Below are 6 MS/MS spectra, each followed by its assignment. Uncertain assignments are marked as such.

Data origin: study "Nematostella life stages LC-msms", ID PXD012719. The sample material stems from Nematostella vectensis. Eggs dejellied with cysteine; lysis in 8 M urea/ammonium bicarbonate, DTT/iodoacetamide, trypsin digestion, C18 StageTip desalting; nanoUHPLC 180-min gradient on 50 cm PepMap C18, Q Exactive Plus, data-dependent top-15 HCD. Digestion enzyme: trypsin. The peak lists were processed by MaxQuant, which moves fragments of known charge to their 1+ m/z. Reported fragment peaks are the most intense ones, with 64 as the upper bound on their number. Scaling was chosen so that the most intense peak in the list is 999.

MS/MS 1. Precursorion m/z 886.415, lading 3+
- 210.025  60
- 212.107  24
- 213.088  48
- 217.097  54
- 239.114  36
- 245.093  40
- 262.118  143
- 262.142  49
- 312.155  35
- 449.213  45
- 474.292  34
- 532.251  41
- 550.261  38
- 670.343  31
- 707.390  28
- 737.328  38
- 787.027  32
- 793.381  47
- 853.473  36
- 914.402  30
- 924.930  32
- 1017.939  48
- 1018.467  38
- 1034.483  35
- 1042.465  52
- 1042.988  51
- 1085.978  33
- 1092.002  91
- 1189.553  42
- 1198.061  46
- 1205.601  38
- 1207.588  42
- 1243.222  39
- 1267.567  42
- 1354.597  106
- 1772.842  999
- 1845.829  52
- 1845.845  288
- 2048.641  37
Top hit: FNPDVHTPGVTHSSSEEETMLVDK selected as M+1, high
Intensity explained: 38% | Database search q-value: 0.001
Peak annotations: 262.142 (y(2)) | 474.292 (y(4)) | 1267.567 (y(11)) | 1354.597 (y(12)) | 1845.845 (y(17)) | 1042.465 (y(19)(2+)) | 1092.002 (y(20)(2+)) | 262.118 (b(2)) | 1198.061 (b(22)(2+)) | 737.328 (y(13)-H2O(2+)) | 245.093 (b(2)-NH3) | 1017.939 (b(19)-NH3(2+)) | 1189.553 (b(22)-NH3(2+)) | 312.155 (PDV internal) | 449.213 (PDVH internal) | 550.261 (PDVHT internal)

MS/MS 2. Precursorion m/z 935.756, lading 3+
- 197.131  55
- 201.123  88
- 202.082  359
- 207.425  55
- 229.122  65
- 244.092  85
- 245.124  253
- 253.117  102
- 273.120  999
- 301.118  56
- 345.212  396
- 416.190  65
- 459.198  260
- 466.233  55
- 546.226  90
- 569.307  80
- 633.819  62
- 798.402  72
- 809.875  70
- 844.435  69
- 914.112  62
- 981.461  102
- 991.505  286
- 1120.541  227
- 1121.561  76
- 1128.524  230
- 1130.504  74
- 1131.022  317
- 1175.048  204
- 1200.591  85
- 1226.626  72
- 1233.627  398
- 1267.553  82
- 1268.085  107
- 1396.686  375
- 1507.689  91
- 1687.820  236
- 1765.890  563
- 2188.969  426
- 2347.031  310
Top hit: [Carbamyl]-TGAWSAGSNDQYQYLEFQFSHPTK, high
Intensity explained: 65% | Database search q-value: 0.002
Peak annotations: 345.212 (y(3)) | 569.307 (y(5)) | 844.435 (y(7)) | 991.505 (y(8)) | 1120.541 (y(9)) | 1233.627 (y(10)) | 1396.686 (y(11)) | 1687.820 (y(13)) | 2188.969 (y(18)) | 1130.504 (y(19)(2+)) | 2347.031 (y(20)) | 202.082 (b(2)) | 273.120 (b(3)) | 459.198 (b(4)) | 546.226 (b(5)) | 245.124 (a(3)) | 244.092 (DQ internal) | 416.190 (AWSA internal)

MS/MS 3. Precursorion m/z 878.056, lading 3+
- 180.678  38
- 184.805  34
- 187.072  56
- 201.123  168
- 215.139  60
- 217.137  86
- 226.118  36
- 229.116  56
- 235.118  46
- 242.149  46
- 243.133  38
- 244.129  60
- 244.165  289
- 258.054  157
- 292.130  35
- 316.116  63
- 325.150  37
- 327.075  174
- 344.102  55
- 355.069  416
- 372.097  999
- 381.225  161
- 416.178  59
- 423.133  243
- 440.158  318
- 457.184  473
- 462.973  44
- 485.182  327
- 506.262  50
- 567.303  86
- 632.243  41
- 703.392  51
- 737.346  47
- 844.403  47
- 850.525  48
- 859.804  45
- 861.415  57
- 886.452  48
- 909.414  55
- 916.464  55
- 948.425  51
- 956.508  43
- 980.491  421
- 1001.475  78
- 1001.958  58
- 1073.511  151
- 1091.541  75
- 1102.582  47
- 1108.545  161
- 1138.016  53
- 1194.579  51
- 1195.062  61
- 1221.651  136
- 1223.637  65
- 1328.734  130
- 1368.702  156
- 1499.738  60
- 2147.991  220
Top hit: C[Carbamidomethyl]N[Ammonia-loss]NIFGEGEEMFLQGNEIWHPK, low; else C[Carbamidomethyl]NN[Ammonia-loss]IFGEGEEMFLQGNEIWHPK, very low
These differ only in where the modification sits.
Peak annotations for the leading candidate: 244.165 (y(2)) | 381.225 (y(3)) | 567.303 (y(4)) | 980.491 (y(8)) | 1108.545 (y(9)) | 1221.651 (y(10)) | 1368.702 (y(11)) | 1499.738 (y(12)) | 2147.991 (y(18)) | 258.054 (b(2)) | 372.097 (b(3)) | 485.182 (b(4)) | 632.243 (b(5)) | 1091.541 (y(9)-NH3) | 355.069 (b(3)-NH3) | 344.102 (a(3)) | 457.184 (a(4)) | 187.072 (GE internal) | 215.139 (EI-CO internal) | 235.118 (HP internal) | 242.149 (LQ internal) | 243.133 (EI internal) | 316.116 (EGE internal) | 325.150 (N[Ammonia-loss]NI internal)

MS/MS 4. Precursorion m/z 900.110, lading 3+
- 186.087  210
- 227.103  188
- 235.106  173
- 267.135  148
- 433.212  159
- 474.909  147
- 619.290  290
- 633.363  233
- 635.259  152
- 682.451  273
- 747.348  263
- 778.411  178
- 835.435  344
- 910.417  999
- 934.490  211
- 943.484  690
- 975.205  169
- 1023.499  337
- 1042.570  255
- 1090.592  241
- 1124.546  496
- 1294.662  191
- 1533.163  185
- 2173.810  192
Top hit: ANMNNGDVFIVDLGLTLYQWNGSR selected as M+1, high
Intensity explained: 44% | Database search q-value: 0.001
Peak annotations: 433.212 (y(4)) | 619.290 (y(5)) | 747.348 (y(6)) | 910.417 (y(7)) | 1023.499 (y(8)) | 1124.546 (y(9)) | 1294.662 (y(11)) | 186.087 (b(2))

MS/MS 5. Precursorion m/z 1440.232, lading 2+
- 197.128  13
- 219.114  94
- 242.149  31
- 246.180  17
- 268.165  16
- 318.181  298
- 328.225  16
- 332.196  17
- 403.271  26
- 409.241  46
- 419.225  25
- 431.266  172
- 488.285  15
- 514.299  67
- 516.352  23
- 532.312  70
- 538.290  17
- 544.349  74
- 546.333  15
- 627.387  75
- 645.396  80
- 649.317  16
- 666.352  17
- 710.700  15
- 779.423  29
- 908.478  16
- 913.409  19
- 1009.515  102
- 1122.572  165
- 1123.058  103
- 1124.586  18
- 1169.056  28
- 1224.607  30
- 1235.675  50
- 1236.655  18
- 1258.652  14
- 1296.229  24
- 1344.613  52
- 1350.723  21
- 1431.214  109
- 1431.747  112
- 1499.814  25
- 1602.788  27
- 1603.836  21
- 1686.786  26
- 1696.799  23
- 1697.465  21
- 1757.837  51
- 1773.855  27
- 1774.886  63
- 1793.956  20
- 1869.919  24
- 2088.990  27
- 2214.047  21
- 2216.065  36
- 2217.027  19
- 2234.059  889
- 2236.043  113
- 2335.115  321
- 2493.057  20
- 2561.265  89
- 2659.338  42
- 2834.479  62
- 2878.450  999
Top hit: AFVILTPSFEGNHDDLITELQEYVK selected as M+1, very high
Intensity explained: 74% | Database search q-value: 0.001
Peak annotations: 246.180 (y(2)) | 409.241 (y(3)) | 538.290 (y(4)) | 666.352 (y(5)) | 779.423 (y(6)) | 908.478 (y(7)) | 1009.515 (y(8)) | 1235.675 (y(10)) | 1350.723 (y(11)) | 1602.788 (y(13)) | 1773.855 (y(15)) | 2234.059 (y(19)) | 2335.115 (y(20)) | 1224.607 (y(21)(2+)) | 2561.265 (y(22)) | 219.114 (b(2)) | 318.181 (b(3)) | 431.266 (b(4)) | 544.349 (b(5)) | 645.396 (b(6)) | 1869.919 (b(17)) | 649.317 (y(5)-NH3) | 2216.065 (y(19)-H2O) | 2217.027 (y(19)-NH3) | 627.387 (b(6)-H2O) | 1258.652 (b(12)-H2O) | 403.271 (a(4)) | 516.352 (a(5)) | 1431.214 (prec-NH3(2+)) | 2878.450 (prec) | 242.149 (LQ internal) | 328.225 (ILT internal)

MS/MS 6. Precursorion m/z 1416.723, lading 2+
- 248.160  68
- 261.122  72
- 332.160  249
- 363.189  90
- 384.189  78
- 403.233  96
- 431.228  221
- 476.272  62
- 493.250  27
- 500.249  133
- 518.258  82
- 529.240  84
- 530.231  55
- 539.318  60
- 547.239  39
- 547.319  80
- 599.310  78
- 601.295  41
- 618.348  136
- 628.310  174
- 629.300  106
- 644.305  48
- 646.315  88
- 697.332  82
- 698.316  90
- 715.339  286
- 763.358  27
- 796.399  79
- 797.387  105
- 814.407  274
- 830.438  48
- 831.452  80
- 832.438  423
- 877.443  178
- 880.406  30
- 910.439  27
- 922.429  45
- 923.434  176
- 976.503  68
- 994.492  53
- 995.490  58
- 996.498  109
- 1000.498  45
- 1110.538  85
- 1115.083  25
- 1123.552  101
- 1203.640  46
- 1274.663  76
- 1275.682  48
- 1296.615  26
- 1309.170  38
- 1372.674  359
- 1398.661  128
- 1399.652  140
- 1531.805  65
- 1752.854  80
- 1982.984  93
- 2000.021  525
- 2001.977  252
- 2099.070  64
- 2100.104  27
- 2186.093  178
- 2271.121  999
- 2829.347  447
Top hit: NTPYAVSVPENQGSIANLVC[Carbamidomethyl]VAAIDTK selected as M+1, very high
Intensity explained: 42% | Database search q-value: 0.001
Peak annotations: 248.160 (y(2)) | 363.189 (y(3)) | 476.272 (y(4)) | 547.319 (y(5)) | 618.348 (y(6)) | 877.443 (y(8)) | 976.503 (y(9)) | 1203.640 (y(11)) | 1274.663 (y(12)) | 1531.805 (y(15)) | 830.438 (y(16)(2+)) | 2000.021 (y(19)) | 1000.498 (y(19)(2+)) | 2099.070 (y(20)) | 2186.093 (y(21)) | 646.315 (b(6)) | 1982.984 (y(19)-NH3) | 529.240 (b(5)-H2O) | 530.231 (b(5)-NH3) | 628.310 (b(6)-H2O) | 629.300 (b(6)-NH3) | 715.339 (b(7)-H2O) | 814.407 (b(8)-H2O) | 332.160 (PYA internal) | 431.228 (PYAV internal) | 518.258 (PYAVS internal)